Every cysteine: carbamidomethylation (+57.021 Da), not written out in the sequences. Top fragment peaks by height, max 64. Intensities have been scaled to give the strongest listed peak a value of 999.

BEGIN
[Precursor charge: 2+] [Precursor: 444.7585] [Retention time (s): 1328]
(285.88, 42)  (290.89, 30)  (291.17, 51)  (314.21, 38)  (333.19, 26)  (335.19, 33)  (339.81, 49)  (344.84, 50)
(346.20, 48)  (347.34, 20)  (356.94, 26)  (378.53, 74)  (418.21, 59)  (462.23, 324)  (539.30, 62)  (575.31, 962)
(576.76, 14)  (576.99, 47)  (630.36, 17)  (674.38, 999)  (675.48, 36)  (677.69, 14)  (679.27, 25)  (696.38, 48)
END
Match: TLVLETGR
Estimated probability: 98%
Mods: none | Molecular formula: C38H69N11O13 | Precursor mass error: -5.8 ppm | Share of listed intensity explained: 77% | Protein's organism: Caulobacter vibrioides | Neutral mass: 887.502 Da
Ions assigned:
y6 674.38
y5 575.31
y4 462.23
b7-H2O 696.38
b3 314.21
y3 333.19

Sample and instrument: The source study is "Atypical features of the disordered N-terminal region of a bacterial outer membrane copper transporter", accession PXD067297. Species of origin: Caulobacter vibrioides NA1000. The sample: strain: NA1000; medium: PYE. Proteins were subjected to digestion with trypsin. Data acquired on timsTOF Pro.